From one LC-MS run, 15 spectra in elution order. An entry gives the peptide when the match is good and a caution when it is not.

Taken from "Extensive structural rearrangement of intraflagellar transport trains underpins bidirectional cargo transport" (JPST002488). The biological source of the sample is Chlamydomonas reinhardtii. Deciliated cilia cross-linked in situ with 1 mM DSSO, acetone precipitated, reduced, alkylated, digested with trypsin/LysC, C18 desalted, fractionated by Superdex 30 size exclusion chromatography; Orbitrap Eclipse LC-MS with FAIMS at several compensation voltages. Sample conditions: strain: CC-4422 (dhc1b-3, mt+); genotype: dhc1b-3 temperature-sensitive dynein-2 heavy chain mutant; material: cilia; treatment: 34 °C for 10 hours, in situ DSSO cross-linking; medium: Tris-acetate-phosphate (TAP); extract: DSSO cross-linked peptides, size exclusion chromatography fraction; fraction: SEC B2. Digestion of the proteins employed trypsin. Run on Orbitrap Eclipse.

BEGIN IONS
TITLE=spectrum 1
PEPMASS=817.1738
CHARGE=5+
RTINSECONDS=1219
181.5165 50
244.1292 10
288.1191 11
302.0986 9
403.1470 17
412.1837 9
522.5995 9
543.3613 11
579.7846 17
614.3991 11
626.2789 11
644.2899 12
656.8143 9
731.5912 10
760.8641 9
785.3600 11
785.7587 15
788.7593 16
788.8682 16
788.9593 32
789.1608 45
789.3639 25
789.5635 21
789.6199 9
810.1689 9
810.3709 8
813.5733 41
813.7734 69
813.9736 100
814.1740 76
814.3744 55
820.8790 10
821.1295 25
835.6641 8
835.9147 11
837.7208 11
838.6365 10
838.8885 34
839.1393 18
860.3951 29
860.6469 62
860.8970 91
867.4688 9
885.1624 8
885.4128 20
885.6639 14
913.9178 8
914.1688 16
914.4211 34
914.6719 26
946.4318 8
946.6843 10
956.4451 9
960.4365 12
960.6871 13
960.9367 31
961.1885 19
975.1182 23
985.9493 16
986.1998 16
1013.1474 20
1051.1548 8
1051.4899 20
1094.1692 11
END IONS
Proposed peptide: AATGEDVSAEDLGGADLHC(+57.02)STSGVTDHYAQDEAHALAIAR
Reliability: tentative
Peak assignments: 244.1292 is b3; 412.1837 is b5-H2O; 522.5995 is y14 3+; 543.3613 is y5; 614.3991 is y6; 626.2789 is b7-H2O; 644.2899 is b7; 788.7593 is y38 5+; 788.9593 is y38 5+ 13C; 789.1608 is y38 5+ 13C2; 789.3639 is y38 5+ 13C3; 813.5733 is parent-H2O 5+; 813.7734 is parent-NH3 5+; 813.9736 is parent-NH3 5+ 13C; 814.1740 is parent-NH3 5+ 13C2; 814.3744 is parent-NH3 5+ 13C3; 975.1182 is y28 3+; 1051.1548 is y30 3+; 1051.4899 is y30 3+ 13C; 1094.1692 is y31 3+

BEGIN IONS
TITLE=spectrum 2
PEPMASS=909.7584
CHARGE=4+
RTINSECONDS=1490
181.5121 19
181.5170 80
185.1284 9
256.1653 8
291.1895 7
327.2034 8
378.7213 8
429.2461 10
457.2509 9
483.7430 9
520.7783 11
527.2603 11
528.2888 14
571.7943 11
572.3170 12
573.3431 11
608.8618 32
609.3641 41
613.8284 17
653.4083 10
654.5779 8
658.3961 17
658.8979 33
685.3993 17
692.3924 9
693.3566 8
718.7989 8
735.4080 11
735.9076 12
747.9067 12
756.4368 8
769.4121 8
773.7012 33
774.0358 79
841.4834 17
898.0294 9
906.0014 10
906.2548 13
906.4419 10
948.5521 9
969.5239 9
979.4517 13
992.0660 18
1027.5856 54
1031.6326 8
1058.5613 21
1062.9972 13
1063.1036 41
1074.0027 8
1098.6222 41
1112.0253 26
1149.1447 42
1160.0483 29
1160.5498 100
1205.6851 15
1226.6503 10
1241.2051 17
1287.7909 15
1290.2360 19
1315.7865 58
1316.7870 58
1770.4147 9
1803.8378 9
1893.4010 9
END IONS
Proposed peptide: RGSSALIATSNPALTAAASTLVLSTPRPHVGHAALAR
Reliability: fairly confident
Modifications: none
Monoisotopic mass: 3635.0020 Da
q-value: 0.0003
Peak assignments: 256.1653 is int AAL; 327.2034 is int AALA; 378.7213 is b8 2+; 429.2461 is b9 2+; 520.7783 is b11-H2O 2+; 572.3170 is b6; 613.8284 is b13 2+; 685.3993 is b7; 735.4080 is y14 2+; 735.9076 is y14 2+ 13C; 747.9067 is b16-NH3 2+; 756.4368 is b8; 841.4834 is y16 2+; 898.0294 is y17 2+; 948.5521 is y18 2+; 969.5239 is b21-NH3 2+; 992.0660 is y19 2+; 1058.5613 is b11; 1063.1036 is y21 2+; 1098.6222 is y22 2+; 1149.1447 is y23 2+; 1205.6851 is y24 2+; 1226.6503 is b13; 1241.2051 is y25 2+

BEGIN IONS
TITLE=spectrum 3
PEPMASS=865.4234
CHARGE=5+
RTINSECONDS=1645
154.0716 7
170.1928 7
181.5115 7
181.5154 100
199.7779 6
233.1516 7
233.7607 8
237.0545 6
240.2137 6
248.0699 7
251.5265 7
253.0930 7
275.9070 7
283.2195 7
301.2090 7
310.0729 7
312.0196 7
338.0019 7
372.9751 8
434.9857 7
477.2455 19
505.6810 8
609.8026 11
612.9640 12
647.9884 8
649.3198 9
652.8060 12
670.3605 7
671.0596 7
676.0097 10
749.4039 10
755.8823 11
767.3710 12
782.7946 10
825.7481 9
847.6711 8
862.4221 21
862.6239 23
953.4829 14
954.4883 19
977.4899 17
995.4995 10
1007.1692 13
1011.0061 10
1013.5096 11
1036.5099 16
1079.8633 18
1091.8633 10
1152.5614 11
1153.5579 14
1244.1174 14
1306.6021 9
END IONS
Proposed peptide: SC(+57.02)VAHDAVVLHDPLNHAAIYDMVPRPPEQHPGNSYLFR
Reliability: tentative
Peak assignments: 248.0699 is b2; 477.2455 is y8 2+; 609.8026 is y10 2+; 612.9640 is b17 3+; 652.8060 is b12 2+; 953.4829 is y8; 1007.1692 is y26 3+; 1011.0061 is b19 2+; 1244.1174 is y21 2+

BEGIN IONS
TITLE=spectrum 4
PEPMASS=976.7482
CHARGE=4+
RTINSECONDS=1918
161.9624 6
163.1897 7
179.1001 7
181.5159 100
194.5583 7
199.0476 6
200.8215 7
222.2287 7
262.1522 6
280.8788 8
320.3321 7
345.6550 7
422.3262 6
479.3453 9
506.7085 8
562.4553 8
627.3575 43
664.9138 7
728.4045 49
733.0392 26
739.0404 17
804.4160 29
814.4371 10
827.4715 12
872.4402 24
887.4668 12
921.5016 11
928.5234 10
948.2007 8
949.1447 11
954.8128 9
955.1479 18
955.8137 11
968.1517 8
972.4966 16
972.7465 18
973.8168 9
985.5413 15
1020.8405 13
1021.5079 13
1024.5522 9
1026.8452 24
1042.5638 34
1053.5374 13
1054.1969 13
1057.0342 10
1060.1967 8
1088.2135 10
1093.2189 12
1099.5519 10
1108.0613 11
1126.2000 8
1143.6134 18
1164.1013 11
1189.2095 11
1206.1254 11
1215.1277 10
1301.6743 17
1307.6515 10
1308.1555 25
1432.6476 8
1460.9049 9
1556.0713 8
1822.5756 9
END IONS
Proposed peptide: IRPSVTHEPFHPINFPNETLTADFTGGTVTPNQLR
Reliability: fairly confident
Modifications: none
Monoisotopic mass: 3902.9704 Da
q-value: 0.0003
Peak assignments: 627.3575 is y5; 728.4045 is y6; 827.4715 is y7; 887.4668 is y17-H2O 2+; 928.5234 is y8; 954.8128 is b25 3+; 955.1479 is b25 3+ 13C; 972.4966 is parent-NH3 4+; 972.7465 is parent-NH3 4+ 13C; 973.8168 is b26 3+; 985.5413 is y9; 1024.5522 is y10-H2O; 1042.5638 is y10; 1057.0342 is b18 2+; 1093.2189 is b30 3+; 1143.6134 is y11; 1164.1013 is b20 2+; 1301.6743 is b11; 1307.6515 is b23 2+; 1308.1555 is b23 2+ 13C

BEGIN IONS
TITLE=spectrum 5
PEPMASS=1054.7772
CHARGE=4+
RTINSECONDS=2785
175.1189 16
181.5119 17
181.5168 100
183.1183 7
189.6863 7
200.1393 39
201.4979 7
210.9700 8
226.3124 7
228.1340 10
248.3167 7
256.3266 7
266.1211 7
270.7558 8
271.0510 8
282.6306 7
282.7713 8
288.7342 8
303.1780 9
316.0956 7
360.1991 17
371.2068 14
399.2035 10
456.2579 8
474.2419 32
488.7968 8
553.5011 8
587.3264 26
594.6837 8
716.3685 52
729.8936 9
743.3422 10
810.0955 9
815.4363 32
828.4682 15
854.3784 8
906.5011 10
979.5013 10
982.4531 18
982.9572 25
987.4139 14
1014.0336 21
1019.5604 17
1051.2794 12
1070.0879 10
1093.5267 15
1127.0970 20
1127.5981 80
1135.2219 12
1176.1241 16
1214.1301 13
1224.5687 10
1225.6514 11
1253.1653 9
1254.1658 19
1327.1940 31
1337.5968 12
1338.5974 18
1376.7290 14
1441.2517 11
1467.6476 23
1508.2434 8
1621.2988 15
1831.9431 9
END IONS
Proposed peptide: NIPVPTHIIVERDGLPEGVTDPPGFVEDEDYVELNGQR
Reliability: fairly confident
Modifications: none
Monoisotopic mass: 4215.0760 Da
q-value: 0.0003
Peak assignments: 175.1189 is y1; 200.1393 is a2; 228.1340 is b2; 303.1780 is y2; 360.1991 is y3; 371.2068 is b7-H2O 2+; 399.2035 is int PPGF; 474.2419 is y4; 587.3264 is y5; 716.3685 is y6; 815.4363 is y7; 982.4531 is y17 2+; 982.9572 is y17 2+ 13C; 1093.5267 is y9; 1127.0970 is b21 2+; 1337.5968 is y11; 1338.5974 is y11 13C

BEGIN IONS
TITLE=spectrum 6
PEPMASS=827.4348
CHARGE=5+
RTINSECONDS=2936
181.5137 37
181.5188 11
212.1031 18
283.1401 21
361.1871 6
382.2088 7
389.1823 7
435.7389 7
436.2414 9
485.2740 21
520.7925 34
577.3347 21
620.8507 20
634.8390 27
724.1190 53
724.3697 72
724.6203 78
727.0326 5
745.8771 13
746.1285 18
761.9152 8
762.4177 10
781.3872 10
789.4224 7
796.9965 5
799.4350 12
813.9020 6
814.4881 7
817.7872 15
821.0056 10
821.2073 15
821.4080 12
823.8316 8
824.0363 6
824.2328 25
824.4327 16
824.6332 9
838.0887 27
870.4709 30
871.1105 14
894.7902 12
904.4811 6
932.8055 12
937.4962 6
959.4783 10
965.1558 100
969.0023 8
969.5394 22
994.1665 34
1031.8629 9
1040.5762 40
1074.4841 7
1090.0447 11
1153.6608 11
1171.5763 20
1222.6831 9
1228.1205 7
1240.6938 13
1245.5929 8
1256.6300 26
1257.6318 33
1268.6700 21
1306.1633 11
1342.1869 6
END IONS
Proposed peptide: APGYPSLLAVALSPNAVGIYNEEGRPLDPNNEANIKNVR
Reliability: fairly confident
Modifications: none
Monoisotopic mass: 4132.1342 Da
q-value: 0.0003
Peak assignments: 212.1031 is int PN; 283.1401 is int PNA; 361.1871 is a4; 382.2088 is int PNAV; 389.1823 is b4; 634.8390 is y11 2+; 727.0326 is y19 3+; 781.3872 is y20 3+; 799.4350 is b8; 814.4881 is y7; 823.8316 is parent-H2O 5+; 824.0363 is parent-NH3 5+; 824.2328 is parent-NH3 5+ 13C; 824.4327 is parent-NH3 5+ 13C2; 824.6332 is parent-NH3 5+ 13C3; 838.0887 is y22 3+; 870.4709 is b9; 871.1105 is y23 3+; 894.7902 is y24 3+; 932.8055 is y25 3+; 965.1558 is y26 3+; 969.5394 is b10; 994.1665 is y27 3+; 1031.8629 is y28 3+; 1040.5762 is b11; 1090.0447 is y19 2+; 1153.6608 is b12; 1171.5763 is y20 2+; 1222.6831 is b13-H2O; 1228.1205 is y21 2+; 1240.6938 is b13; 1256.6300 is y22 2+; 1268.6700 is y11; 1306.1633 is y23 2+

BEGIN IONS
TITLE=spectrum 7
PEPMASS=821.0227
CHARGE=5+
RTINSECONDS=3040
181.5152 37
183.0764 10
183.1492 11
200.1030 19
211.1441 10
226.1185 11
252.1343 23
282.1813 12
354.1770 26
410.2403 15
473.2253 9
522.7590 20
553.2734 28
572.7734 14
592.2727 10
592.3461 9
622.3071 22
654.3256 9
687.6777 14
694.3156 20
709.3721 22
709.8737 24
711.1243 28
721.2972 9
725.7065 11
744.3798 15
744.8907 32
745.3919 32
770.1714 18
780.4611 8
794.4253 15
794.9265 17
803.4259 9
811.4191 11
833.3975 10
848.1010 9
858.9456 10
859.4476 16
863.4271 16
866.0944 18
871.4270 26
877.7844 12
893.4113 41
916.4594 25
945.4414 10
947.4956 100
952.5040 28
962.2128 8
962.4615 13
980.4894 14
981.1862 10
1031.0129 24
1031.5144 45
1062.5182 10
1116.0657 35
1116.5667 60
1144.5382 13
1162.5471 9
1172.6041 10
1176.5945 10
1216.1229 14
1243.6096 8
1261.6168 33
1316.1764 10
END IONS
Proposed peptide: AQPQQPDGAPATVPLAQSLGLTQDEVAGALSHPMVHELAR
Reliability: fairly confident
Modifications: none
Monoisotopic mass: 4100.0749 Da
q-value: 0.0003
Peak assignments: 183.0764 is b2-NH3; 183.1492 is int PL-CO; 200.1030 is b2; 211.1441 is int PL; 226.1185 is int QP; 282.1813 is int PLA; 354.1770 is int QPQ; 410.2403 is int PLAQ; 553.2734 is b5; 687.6777 is y19 3+; 709.3721 is y13 2+; 709.8737 is y13 2+ 13C; 744.3798 is y21 3+; 744.8907 is y14 2+; 745.3919 is y14 2+ 13C; 794.4253 is y15 2+; 794.9265 is y15 2+ 13C; 858.9456 is y16 2+; 859.4476 is y16 2+ 13C; 893.4113 is b9; 916.4594 is y17 2+; 947.4956 is y27 3+; 952.5040 is y8; 980.4894 is y18 2+; 1031.0129 is y19 2+; 1031.5144 is y19 2+ 13C; 1116.0657 is y21 2+; 1116.5667 is y21 2+ 13C; 1144.5382 is b12-H2O; 1162.5471 is b12; 1172.6041 is y22 2+; 1176.5945 is y10; 1216.1229 is y23 2+; 1243.6096 is b13-H2O; 1261.6168 is b13

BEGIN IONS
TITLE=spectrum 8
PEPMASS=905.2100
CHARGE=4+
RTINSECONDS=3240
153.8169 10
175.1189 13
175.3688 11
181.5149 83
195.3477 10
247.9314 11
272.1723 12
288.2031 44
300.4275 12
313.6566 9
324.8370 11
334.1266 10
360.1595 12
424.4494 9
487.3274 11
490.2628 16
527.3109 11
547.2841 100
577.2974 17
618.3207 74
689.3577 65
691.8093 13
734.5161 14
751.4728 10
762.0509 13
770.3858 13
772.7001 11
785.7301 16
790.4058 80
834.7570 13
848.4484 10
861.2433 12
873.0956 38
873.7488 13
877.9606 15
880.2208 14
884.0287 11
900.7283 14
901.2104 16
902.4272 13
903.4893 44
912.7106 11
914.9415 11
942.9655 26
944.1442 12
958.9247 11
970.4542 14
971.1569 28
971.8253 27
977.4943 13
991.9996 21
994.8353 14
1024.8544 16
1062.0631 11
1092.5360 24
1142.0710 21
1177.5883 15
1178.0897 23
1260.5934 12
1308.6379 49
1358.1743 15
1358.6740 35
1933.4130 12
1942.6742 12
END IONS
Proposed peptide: VMELSDKGPMPAEKEAGIVGSGVAFDVLTAAGSDLR
Reliability: fairly confident
Modifications: none
Monoisotopic mass: 3616.8117 Da
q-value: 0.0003
Peak assignments: 175.1189 is y1; 288.2031 is y2; 360.1595 is b3; 490.2628 is y4; 547.2841 is y5; 618.3207 is y6; 689.3577 is y7; 790.4058 is y8; 903.4893 is y9; 991.9996 is b19 2+; 1092.5360 is b22 2+; 1142.0710 is b23 2+; 1177.5883 is b24 2+; 1178.0897 is b24 2+ 13C; 1308.6379 is b26 2+; 1358.1743 is b27 2+; 1358.6740 is b27 2+ 13C

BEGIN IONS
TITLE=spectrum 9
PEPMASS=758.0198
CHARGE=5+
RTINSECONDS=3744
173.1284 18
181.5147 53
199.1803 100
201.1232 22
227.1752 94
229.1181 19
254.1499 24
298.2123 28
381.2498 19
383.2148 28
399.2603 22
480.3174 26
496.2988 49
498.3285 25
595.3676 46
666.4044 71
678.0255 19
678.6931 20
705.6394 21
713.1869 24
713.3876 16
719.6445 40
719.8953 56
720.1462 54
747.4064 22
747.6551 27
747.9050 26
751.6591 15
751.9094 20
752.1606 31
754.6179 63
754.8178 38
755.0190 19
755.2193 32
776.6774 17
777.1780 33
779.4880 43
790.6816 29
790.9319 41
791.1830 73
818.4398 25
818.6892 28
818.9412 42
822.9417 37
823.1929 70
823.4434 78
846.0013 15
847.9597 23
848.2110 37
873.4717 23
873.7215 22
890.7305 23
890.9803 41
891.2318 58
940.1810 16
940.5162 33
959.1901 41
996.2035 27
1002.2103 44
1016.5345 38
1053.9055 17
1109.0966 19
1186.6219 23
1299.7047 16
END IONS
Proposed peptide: LLATVEGVQGPAVVHVAIPGHEAGALLDEYLAVLAHR
Reliability: fairly confident
Modifications: none
Monoisotopic mass: 3785.0628 Da
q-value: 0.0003
Peak assignments: 199.1803 is a2; 227.1752 is b2; 298.2123 is b3; 381.2498 is b4-H2O; 383.2148 is y3; 399.2603 is b4; 480.3174 is b5-H2O; 496.2988 is y4; 498.3285 is b5; 595.3676 is y5; 666.4044 is y6; 678.0255 is y19 3+; 754.6179 is parent-NH3 5+; 754.8178 is parent-NH3 5+ 13C; 755.0190 is parent-NH3 5+ 13C2; 755.2193 is parent-NH3 5+ 13C3; 779.4880 is y7; 940.1810 is y27 3+; 940.5162 is y27 3+ 13C; 959.1901 is y28 3+; 1016.5345 is y19 2+; 1053.9055 is y31 3+; 1186.6219 is y10; 1299.7047 is y11

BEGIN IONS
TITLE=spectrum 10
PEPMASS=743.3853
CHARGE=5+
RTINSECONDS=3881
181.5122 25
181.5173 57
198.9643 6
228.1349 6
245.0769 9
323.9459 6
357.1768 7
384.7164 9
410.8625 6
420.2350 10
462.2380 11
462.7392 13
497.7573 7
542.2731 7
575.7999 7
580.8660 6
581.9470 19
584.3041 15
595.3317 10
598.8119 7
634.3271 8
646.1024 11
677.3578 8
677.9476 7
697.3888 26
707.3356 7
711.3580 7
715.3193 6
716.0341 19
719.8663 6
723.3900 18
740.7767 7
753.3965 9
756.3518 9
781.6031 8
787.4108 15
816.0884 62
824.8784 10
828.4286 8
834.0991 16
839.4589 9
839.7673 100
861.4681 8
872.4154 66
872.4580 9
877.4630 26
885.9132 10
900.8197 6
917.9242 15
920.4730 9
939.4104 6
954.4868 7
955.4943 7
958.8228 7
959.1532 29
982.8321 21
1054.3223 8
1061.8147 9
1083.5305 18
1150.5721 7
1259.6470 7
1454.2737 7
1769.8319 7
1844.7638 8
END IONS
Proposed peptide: QDLVGALAADEIASTLDLTSIRDRPWQIQAC(+57.02)SAK
Reliability: fairly confident
Modifications: carbamidomethylation on C31
Monoisotopic mass: 3711.8890 Da
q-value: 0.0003
Peak assignments: 228.1349 is int VGA; 357.1768 is b3; 584.3041 is b6; 677.3578 is y17 3+; 697.3888 is b7; 753.3965 is y19 3+; 816.0884 is y21 3+; 839.4589 is b9; 839.7673 is y22 3+; 877.4630 is y23 3+; 920.4730 is y24 3+; 954.4868 is b10; 955.4943 is b10 13C; 958.8228 is y25 3+; 1083.5305 is b11

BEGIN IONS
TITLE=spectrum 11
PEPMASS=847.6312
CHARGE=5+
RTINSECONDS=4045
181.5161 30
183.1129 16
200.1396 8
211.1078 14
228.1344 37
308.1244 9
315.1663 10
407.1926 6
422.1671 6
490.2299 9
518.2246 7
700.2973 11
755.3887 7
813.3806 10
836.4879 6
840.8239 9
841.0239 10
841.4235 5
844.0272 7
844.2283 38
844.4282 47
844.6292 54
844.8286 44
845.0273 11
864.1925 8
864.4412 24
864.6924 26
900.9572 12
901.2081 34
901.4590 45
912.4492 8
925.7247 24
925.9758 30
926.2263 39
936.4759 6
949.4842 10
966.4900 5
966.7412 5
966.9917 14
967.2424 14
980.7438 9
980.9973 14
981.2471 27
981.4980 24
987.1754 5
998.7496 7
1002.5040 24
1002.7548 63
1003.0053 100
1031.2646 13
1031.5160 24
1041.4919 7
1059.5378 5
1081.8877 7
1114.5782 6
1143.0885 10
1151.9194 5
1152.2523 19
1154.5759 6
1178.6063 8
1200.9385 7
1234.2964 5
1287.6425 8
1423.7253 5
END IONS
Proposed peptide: LNSGYVFPNHFLSALSMAGIDKYLSPKELEVIC(+57.02)ETYK
Reliability: fairly confident
Modifications: carbamidomethylation on C33
Monoisotopic mass: 4233.1166 Da
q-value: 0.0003
Peak assignments: 200.1396 is a2; 211.1078 is b2-NH3; 228.1344 is b2; 315.1663 is b3; 407.1926 is y6 2+; 518.2246 is b5-NH3; 700.2973 is y5; 813.3806 is y6; 844.0272 is parent-H2O 5+; 844.2283 is parent-NH3 5+; 844.4282 is parent-NH3 5+ 13C; 844.6292 is parent-NH3 5+ 13C2; 844.8286 is parent-NH3 5+ 13C3; 912.4492 is y7; 936.4759 is y15 2+; 1041.4919 is y8; 1114.5782 is y18 2+; 1143.0885 is y19 2+; 1151.9194 is y30 3+; 1152.2523 is y30 3+ 13C; 1154.5759 is y9; 1178.6063 is y20 2+; 1200.9385 is y31 3+; 1287.6425 is y22 2+

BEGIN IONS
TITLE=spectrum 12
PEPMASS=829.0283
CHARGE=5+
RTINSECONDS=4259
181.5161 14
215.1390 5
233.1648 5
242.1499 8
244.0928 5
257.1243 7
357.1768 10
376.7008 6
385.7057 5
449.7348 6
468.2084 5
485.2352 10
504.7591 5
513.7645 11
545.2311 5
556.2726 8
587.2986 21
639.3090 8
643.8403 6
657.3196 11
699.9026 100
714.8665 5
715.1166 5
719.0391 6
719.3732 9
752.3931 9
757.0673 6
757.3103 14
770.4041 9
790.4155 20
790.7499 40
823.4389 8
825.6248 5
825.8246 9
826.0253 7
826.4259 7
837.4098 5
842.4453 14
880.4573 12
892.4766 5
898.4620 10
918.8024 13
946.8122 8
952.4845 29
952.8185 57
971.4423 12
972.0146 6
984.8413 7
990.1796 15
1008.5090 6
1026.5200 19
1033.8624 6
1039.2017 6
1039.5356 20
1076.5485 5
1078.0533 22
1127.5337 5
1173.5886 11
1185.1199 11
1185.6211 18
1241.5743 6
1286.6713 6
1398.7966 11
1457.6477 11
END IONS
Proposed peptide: QDLQATLQQFITDNGVTLPDGTRDDPPLAKFEEQIVK
Reliability: confident
Modifications: none
Monoisotopic mass: 4140.1015 Da
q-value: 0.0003
Peak assignments: 215.1390 is int TL; 242.1499 is int LQ; 244.0928 is b2; 257.1243 is int QQ; 357.1768 is b3; 468.2084 is b4-NH3; 485.2352 is b4; 556.2726 is b5; 639.3090 is b6-H2O; 657.3196 is b6; 699.9026 is y12 2+; 719.0391 is y19 3+; 719.3732 is y19 3+ 13C; 752.3931 is b7-H2O; 770.4041 is b7; 790.4155 is y21 3+; 790.7499 is y21 3+ 13C; 823.4389 is y22 3+; 825.6248 is parent-NH3 5+; 825.8246 is parent-NH3 5+ 13C; 826.0253 is parent-NH3 5+ 13C2; 842.4453 is y23 3+; 880.4573 is y24 3+; 892.4766 is y7; 898.4620 is b8; 918.8024 is y25 3+; 952.4845 is y26 3+; 952.8185 is y26 3+ 13C; 972.0146 is y17 2+; 990.1796 is y27 3+; 1008.5090 is b9-H2O; 1026.5200 is b9; 1039.2017 is y28 3+; 1039.5356 is y28 3+ 13C; 1078.0533 is y19 2+; 1173.5886 is b10; 1185.1199 is y21 2+; 1185.6211 is y21 2+ 13C; 1286.6713 is b11; 1398.7966 is y12

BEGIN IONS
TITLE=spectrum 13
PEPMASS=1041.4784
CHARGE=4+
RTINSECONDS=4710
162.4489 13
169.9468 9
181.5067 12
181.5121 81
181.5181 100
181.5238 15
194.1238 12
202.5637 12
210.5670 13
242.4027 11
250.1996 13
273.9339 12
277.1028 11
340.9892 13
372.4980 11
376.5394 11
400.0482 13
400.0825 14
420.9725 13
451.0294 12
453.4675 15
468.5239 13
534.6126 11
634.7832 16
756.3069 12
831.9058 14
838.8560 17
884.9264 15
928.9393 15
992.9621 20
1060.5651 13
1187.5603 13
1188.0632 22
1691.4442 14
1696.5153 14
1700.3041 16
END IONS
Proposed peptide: DLSTAC(+57.02)DTYKEYQTLFELESDSFMDLTAVEKEANAK
Reliability: tentative
Peak assignments: 838.8560 is b14 2+; 884.9264 is y16 2+; 992.9621 is y18 2+; 1060.5651 is y10; 1187.5603 is y21 2+; 1188.0632 is y21 2+ 13C

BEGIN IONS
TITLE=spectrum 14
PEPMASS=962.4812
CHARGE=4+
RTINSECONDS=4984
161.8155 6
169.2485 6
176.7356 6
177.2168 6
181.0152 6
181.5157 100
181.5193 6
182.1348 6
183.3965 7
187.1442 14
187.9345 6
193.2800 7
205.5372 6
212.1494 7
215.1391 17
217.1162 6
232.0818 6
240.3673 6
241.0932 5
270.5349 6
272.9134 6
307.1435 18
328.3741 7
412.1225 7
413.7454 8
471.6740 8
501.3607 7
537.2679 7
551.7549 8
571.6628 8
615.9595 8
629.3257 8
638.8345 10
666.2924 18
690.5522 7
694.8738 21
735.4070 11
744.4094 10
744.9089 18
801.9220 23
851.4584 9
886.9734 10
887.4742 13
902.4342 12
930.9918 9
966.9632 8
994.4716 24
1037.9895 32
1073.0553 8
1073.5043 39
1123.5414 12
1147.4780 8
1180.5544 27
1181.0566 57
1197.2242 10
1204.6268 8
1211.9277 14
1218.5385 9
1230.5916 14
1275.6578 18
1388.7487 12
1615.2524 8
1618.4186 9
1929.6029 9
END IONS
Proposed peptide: TLATSSWDKTLALVDVASGQVAATLEGHMNLPFDC(+57.02)K
Reliability: fairly confident
Modifications: carbamidomethylation on C35
Monoisotopic mass: 3845.8968 Da
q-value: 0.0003
Peak assignments: 187.1442 is a2; 215.1391 is b2; 307.1435 is y2; 537.2679 is b10-H2O 2+; 629.3257 is b12-H2O 2+; 666.2924 is y5; 694.8738 is b13 2+; 735.4070 is b14-H2O 2+; 744.4094 is b14 2+; 744.9089 is b14 2+ 13C; 801.9220 is b15 2+; 851.4584 is b16 2+; 886.9734 is b17 2+; 887.4742 is b17 2+ 13C; 994.4716 is y18 2+; 1037.9895 is y19 2+; 1073.5043 is y20 2+; 1180.5544 is y22 2+; 1181.0566 is y22 2+ 13C; 1204.6268 is b11; 1218.5385 is y10; 1275.6578 is b12; 1388.7487 is b13

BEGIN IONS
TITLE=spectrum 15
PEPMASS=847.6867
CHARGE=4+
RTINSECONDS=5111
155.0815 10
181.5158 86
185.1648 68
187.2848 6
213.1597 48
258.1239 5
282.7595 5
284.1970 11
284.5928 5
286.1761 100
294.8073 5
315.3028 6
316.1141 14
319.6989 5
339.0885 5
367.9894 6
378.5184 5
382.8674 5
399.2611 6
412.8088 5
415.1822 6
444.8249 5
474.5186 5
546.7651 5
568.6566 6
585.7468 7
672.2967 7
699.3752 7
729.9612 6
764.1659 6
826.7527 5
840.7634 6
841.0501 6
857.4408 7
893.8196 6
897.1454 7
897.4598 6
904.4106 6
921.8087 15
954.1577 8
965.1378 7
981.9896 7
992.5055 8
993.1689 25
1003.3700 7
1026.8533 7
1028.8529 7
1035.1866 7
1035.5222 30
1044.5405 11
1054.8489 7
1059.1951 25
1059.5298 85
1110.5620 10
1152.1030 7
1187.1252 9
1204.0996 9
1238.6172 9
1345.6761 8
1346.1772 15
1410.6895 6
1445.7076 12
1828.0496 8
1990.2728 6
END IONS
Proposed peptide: LVAEDVAWMAGLVHSLSESLHNSKGEVELPGL
Reliability: fairly confident
Modifications: none
Monoisotopic mass: 3386.7180 Da
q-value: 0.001
Peak assignments: 185.1648 is a2; 213.1597 is b2; 284.1970 is b3; 286.1761 is y3; 316.1141 is int AED; 399.2611 is y4; 415.1822 is int VAED; 897.4598 is y25 3+; 954.1577 is b27 3+; 992.5055 is y28 3+; 1035.5222 is y29 3+; 1059.1951 is y30 3+; 1059.5298 is y30 3+ 13C; 1187.1252 is y23 2+; 1238.6172 is b12-H2O; 1345.6761 is y25 2+; 1346.1772 is y25 2+ 13C